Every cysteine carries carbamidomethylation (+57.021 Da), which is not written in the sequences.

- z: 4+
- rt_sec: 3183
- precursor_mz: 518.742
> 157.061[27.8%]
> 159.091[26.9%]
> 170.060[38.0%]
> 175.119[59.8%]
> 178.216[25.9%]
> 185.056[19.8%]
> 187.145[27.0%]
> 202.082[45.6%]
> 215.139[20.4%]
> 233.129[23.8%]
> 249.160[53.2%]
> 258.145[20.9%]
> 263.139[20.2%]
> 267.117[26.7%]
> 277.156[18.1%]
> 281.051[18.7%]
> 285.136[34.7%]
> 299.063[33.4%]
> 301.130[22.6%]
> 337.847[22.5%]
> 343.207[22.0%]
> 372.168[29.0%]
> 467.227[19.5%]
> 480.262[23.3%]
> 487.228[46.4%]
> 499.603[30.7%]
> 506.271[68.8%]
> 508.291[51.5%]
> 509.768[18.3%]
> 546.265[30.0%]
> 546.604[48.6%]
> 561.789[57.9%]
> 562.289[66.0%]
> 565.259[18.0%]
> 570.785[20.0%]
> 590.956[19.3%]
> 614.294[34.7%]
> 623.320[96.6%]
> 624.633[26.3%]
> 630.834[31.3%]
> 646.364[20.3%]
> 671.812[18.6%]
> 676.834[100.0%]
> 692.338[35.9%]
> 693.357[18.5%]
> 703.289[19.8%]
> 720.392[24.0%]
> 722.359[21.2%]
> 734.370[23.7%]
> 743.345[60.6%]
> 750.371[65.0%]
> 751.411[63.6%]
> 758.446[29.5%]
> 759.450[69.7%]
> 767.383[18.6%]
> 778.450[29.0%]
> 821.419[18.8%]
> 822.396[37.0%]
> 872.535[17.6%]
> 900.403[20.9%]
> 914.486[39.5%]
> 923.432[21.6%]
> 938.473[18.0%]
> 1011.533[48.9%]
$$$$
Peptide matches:
#1 SNAYHFPDEPYKDGYIR, probability 99%
PTMs: none | Formula: C95H130N24O29 | Share of listed intensity explained: 45% | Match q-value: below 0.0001 | From protein: Ufm1-specific protease 2 (UFSP2, Q9NUQ7) | Neutral mass: 2070.939 Da
Interpreted peaks: y1 at 175.119; b2-17 at 185.056; b2 at 202.082; y8^3 at 337.847; internal-AYH at 372.168; y8^2 at 506.271; y4 at 508.291; y13^3 at 546.265; y13^3 isotope at 546.604; y9-18^2 at 561.789; y9-17^2 at 562.289; y9^2 at 570.785; y5 at 623.320; y11^2 at 676.834; b6-17 at 703.289; y6-17 at 734.370; y12^2 at 750.371; y6 at 751.411; y7 at 914.486; y8 at 1011.533

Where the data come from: The sample was obtained from Homo sapiens. Sample conditions: material: retinal pigment epithelium, organelle-enriched fraction; clinical group: early AMD (Minnesota Grading System stage 2). Digest: trypsin. MS instrument: Orbitrap Fusion Lumos.